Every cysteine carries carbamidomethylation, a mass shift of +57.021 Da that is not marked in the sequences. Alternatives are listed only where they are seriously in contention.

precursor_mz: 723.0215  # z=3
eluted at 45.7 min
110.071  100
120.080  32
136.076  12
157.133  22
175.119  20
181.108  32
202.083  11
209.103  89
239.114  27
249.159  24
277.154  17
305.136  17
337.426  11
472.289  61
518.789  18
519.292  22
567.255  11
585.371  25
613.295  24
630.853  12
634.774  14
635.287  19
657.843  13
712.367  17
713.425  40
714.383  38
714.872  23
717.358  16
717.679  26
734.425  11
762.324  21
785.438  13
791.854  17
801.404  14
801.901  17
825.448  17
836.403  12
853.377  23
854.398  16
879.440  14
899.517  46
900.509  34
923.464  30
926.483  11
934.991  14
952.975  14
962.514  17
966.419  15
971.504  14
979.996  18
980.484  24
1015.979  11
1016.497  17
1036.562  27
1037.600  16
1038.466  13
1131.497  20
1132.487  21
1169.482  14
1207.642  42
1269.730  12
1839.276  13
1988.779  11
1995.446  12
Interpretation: HANSGVATDFMHWQIPLSR (99%)
PTMs: none | Chemical formula: C96H143N29O27S | Explained intensity: 49% | Measured neutral mass: 2166.043 Da
Peak assignments:
175.119	y1
472.289	y4
585.371	y5
713.425	y6
899.517	y7
1036.562	y8
518.789	y8^2+
657.843	y10^2+
801.404	y13^2+
879.440	y15^2+
979.996	y17^2+
209.103	b2
853.377	b9
1131.497	b11
634.774	b12^2+
791.854	b14^2+
305.136	b3-H2O
181.108	a2
717.358	p-NH3^3+
202.083	internal NS
110.071	immonium H
120.080	immonium F
519.292	y8^2+ M+1
801.901	y13^2+ M+1

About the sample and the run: Conditions of this sample: run type: standard. Tandem mass spectra were obtained by HCD. The sample consists of synthetic peptides.